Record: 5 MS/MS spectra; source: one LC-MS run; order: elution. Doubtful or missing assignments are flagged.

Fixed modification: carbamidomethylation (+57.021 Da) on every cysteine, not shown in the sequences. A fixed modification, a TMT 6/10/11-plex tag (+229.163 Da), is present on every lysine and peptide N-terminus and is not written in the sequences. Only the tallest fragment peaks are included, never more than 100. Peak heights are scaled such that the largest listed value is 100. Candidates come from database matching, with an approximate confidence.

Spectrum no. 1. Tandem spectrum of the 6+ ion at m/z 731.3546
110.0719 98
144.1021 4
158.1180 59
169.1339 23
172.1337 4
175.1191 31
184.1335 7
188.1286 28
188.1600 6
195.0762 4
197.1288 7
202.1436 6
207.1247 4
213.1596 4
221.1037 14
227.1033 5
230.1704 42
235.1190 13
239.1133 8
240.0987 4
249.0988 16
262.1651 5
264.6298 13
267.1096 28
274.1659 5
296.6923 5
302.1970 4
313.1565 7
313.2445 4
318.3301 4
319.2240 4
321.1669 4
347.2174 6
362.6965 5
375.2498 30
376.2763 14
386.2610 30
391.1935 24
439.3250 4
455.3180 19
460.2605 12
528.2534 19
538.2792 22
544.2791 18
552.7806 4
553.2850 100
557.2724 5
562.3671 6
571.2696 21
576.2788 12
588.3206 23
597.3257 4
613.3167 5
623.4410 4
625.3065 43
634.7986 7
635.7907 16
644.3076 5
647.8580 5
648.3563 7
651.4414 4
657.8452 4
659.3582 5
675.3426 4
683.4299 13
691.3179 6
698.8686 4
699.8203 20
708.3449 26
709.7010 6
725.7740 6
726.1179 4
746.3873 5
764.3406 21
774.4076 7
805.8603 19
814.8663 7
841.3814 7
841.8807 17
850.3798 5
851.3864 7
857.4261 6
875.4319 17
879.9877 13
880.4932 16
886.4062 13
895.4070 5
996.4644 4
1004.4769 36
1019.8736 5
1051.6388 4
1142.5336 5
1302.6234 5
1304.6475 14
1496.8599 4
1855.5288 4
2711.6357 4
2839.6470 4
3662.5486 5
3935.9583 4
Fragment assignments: immonium H = 110.0719 | y1 = 175.1191 | whole tag = 230.1704 | y4 2+ = 264.6298 | y5 2+ = 313.1565 | y3 = 391.1935 | b2 = 460.2605 | y4 = 528.2534 | b8 2+ = 571.2696 | b3 = 588.3206 | internal PVLTAD = 597.3257 | y5 = 625.3065 | b9 2+ = 635.7907 | internal PKPV = 651.4414 | b4 = 659.3582 | b10 2+ = 699.8203 | y6-CH4SO = 708.3449 | b5 = 746.3873 | b11 2+ = 764.3406 | b12-H2O 2+ = 805.8603 | b12 2+ = 814.8663 | b13-H2O 2+ = 841.3814 | b13-H2O 2+ isotope = 841.8807 | b13 2+ = 850.3798 | b6-H2O = 857.4261 | b6 = 875.4319 | b7 = 1004.4769
First choice: TEQASEEHEQETAAPEHEGTHPKPVLTADM[Oxidation]PHSER via the M+3 peak
ID confidence: 55%
Next best: TEQASEEHEQETAAPEHEGTHP[Oxidation]KPVLTADMPHSER via the M+3 peak, 10%; TEQASEEHEQETAAPEHEGTHPKP[Oxidation]VLTADMPHSER via the M+3 peak, 10%; TEQASEEHEQETAAP[Oxidation]EHEGTHPKPVLTADMPHSER via the M+3 peak, 5%; something else, 20%
Observed mass: 4382.084 Da (M+3 peak)

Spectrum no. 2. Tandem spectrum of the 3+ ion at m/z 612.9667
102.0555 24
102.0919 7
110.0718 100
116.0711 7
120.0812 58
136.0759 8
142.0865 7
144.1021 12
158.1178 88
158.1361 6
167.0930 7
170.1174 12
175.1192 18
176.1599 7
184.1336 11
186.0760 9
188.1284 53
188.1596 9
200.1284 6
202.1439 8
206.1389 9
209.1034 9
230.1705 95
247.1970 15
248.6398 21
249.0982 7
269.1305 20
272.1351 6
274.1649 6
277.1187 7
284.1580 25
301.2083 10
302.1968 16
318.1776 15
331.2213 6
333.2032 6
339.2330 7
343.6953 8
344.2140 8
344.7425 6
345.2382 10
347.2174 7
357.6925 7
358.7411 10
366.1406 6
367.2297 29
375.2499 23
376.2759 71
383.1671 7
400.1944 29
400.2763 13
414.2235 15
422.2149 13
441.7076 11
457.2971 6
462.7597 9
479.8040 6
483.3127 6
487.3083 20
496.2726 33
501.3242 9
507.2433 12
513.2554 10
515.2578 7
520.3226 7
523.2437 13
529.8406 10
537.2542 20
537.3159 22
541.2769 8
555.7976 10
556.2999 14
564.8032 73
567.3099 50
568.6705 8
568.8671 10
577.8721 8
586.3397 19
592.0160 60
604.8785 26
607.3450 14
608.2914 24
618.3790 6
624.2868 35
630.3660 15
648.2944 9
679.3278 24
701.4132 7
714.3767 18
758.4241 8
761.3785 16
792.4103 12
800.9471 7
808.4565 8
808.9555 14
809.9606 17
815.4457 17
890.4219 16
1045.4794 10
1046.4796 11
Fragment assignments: immonium E = 102.0555 | immonium H = 110.0718 | immonium F = 120.0812 | y1 = 175.1192 | whole tag = 230.1705 | b2 2+ = 248.6398 | y4 2+ = 269.1305 | y2 = 272.1351 | b3 2+ = 284.1580 | a1 = 339.2330 | b4 2+ = 357.6925 | b1 = 367.2297 | y3-NH3 = 383.1671 | y3 = 400.1944 | b5 2+ = 422.2149 | b2 = 496.2726 | b7 2+ = 523.2437 | y4 = 537.2542 | b3 = 567.3099 | y5 = 608.2914 | y6 = 679.3278 | b4 = 714.3767 | y7 = 792.4103 | b7 = 1045.4794 | b7 isotope = 1046.4796
First choice: HEAFESDLAAHQD[Dehydrated]R
ID confidence: 90%
Next best: none close
Observed mass: 1835.878 Da

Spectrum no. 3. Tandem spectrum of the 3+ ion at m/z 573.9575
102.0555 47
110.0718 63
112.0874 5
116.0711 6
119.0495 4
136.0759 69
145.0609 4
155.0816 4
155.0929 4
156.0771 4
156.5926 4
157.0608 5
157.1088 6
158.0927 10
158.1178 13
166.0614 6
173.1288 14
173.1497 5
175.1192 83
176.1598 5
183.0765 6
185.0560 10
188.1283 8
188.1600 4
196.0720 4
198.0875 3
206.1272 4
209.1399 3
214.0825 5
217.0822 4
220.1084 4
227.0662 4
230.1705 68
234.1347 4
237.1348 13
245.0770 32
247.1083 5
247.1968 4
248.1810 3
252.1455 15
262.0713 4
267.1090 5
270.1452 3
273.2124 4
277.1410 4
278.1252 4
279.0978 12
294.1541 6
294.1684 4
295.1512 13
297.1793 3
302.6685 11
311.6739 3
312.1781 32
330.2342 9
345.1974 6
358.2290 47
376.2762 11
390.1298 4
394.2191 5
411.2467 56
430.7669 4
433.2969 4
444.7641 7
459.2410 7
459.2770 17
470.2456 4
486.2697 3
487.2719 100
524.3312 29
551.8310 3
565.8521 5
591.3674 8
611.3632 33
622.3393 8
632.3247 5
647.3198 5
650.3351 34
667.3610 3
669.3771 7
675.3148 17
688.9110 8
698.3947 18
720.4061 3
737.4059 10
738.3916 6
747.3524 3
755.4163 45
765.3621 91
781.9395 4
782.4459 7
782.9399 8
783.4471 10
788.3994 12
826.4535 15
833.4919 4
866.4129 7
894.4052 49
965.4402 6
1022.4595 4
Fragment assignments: immonium E = 102.0555 | immonium H = 110.0718 | immonium R-NH3 = 112.0874 | immonium Y = 136.0759 | internal GS = 145.0609 | y2 2+ = 156.5926 | y1-H2O = 157.1088 | y1-NH3 = 158.0927 | y1 = 175.1192 | y3 2+ = 206.1272 | internal VH-CO = 209.1399 | internal DE-CO = 217.0822 | internal DE-H2O = 227.0662 | whole tag = 230.1705 | internal VH = 237.1348 | internal DE = 245.0770 | internal YD = 279.0978 | y2-H2O = 294.1684 | y2-NH3 = 295.1512 | y5-H2O 2+ = 297.1793 | y2 = 312.1781 | a1 = 330.2342 | b1 = 358.2290 | y3-NH3 = 394.2191 | y3 = 411.2467 | a2 = 459.2770 | b2-NH3 = 470.2456 | b2 = 487.2719 | y4 = 524.3312 | y5 = 611.3632 | a3 = 622.3393 | b3-H2O = 632.3247 | b3 = 650.3351 | y6 = 698.3947 | y7-H2O = 737.4059 | y7-NH3 = 738.3916 | b4-H2O = 747.3524 | y7 = 755.4163 | b4 = 765.3621 | y8 = 826.4535 | a5 = 866.4129 | b5 = 894.4052 | b6 = 965.4402 | b7 = 1022.4595
First choice: QEYDEAGSSIVHR
ID confidence: 75%
Next best: something else, 25%
Observed mass: 1718.851 Da

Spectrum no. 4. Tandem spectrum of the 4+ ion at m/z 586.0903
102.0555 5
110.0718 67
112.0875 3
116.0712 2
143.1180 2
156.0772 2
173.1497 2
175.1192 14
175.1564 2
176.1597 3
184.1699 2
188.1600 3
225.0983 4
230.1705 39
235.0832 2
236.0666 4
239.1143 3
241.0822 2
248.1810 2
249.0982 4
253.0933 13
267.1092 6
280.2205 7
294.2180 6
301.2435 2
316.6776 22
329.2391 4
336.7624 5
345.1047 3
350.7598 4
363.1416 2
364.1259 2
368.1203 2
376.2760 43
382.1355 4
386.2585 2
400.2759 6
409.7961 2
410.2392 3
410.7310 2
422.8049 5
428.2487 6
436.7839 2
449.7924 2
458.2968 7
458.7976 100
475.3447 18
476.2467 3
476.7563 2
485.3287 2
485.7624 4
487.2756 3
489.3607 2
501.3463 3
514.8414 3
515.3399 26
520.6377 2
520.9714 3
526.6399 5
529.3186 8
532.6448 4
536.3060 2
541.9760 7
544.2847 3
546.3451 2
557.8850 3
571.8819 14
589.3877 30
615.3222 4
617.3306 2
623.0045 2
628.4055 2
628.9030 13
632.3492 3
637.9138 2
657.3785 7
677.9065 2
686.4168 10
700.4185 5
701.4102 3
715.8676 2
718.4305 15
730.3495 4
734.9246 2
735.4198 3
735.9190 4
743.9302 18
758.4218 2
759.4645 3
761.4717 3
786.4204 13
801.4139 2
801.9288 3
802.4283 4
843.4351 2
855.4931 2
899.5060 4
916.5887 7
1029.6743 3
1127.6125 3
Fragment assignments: immonium E = 102.0555 | immonium H = 110.0718 | internal DH-CO = 225.0983 | whole tag = 230.1705 | internal HE-CO = 239.1143 | internal HE-H2O = 249.0982 | internal DH = 253.0933 | internal HE = 267.1092 | b1 2+ = 294.2180 | internal NN[Deamidated]D = 345.1047 | b2 2+ = 350.7598 | internal DHE-H2O = 364.1259 | internal N[Deamidated]DH = 368.1203 | y1 = 376.2760 | internal DHE = 382.1355 | y5 2+ = 428.2487 | b4-H2O 2+ = 449.7924 | b4 2+ = 458.7976 | y2 = 475.3447 | y6-H2O 2+ = 476.7563 | y6 2+ = 485.7624 | b5 2+ = 515.3399 | b10 3+ = 541.9760 | b6 2+ = 571.8819 | y3 = 589.3877 | b12 3+ = 623.0045 | b7 2+ = 628.9030 | b8-NH3 2+ = 677.9065 | b8 2+ = 686.4168 | y4-H2O = 700.4185 | y4-NH3 = 701.4102 | y4 = 718.4305 | b9-H2O 2+ = 734.9246 | b9-NH3 2+ = 735.4198 | b9-NH3 2+ isotope = 735.9190 | b9 2+ = 743.9302 | y5 = 855.4931 | b4 = 916.5887 | b5 = 1029.6743
First choice: KLTDIINN[Deamidated]DHENVK
ID confidence: 90%
Next best: KLTDIIN[Deamidated]NDHENVK, 5%
Observed mass: 2340.332 Da

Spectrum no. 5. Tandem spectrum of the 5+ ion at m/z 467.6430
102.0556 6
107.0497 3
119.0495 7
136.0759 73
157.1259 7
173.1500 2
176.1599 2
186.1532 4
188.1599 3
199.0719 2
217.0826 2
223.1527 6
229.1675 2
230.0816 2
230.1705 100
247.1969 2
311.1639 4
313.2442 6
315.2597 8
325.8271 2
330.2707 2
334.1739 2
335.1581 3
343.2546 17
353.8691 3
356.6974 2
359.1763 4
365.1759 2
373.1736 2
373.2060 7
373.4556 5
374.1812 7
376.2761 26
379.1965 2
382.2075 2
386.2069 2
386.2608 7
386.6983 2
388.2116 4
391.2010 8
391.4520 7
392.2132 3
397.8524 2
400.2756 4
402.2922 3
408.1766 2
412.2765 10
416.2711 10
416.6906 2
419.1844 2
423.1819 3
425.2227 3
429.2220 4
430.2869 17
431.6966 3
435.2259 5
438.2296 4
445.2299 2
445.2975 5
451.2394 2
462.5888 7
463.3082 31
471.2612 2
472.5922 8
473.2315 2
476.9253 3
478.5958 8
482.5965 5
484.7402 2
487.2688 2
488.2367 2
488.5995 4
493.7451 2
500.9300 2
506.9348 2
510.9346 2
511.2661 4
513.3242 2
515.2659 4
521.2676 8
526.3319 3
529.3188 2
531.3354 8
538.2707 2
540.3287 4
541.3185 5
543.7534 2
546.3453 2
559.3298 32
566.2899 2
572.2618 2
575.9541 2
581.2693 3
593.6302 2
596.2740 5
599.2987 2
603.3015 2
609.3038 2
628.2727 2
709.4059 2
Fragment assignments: immonium E = 102.0556 | immonium Y = 136.0759 | y2-H2O 2+ = 223.1527 | whole tag = 230.1705 | a1 = 315.2597 | b1 = 343.2546 | y1 = 376.2761 | a2 = 402.2922 | b2-H2O = 412.2765 | b2 = 430.2869 | y2-H2O = 445.2975 | y2 = 463.3082 | a3 = 531.3354 | y9 3+ = 538.2707 | b5 2+ = 540.3287 | b3-H2O = 541.3185 | y3-CH4SO = 546.3453 | b3 = 559.3298 | y8-CH4SO 2+ = 596.2740 | y8 2+ = 628.2727 | y4-CH4SO = 709.4059
First choice: LSEYKSELDYM[Oxidation]SK with a calcium ion in place of two protons (+37.947 Da) (unlocalised)
ID confidence: 90%
Next best: none close
Observed mass: 2333.179 Da

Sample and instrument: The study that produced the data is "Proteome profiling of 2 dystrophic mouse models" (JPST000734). Organism: Mus musculus. The peptides result from digestion with trypsin. Fragment spectra were generated by HCD and measured on Q Exactive.